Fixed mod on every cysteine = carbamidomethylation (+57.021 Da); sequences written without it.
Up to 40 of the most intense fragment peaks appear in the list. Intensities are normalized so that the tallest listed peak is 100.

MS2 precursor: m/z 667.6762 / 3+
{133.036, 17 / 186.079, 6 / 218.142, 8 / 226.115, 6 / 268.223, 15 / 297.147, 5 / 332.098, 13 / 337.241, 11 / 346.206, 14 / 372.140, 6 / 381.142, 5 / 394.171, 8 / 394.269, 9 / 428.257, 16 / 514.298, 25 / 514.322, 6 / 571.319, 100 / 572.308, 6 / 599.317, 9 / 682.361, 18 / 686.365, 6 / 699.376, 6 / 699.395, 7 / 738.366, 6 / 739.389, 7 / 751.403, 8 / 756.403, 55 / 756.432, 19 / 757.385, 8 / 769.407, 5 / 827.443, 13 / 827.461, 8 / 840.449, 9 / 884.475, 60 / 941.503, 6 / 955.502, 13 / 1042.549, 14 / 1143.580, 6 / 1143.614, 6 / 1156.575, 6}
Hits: {"LESVELSSQSEIQHLSSK": 0.60}
Observed mass: 2000.007 Da
Interpreted peaks: y5 (571.319) | y6-NH3 (682.361) | y6 (699.376) | y10 (1156.575) | y8 (941.503)

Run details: Origin (species): Homo sapiens. Sample conditions: strain: TIG-120; material: dermal fibroblast cells. The digest was prepared with trypsin. Mass spectrometer: TripleTOF 5600.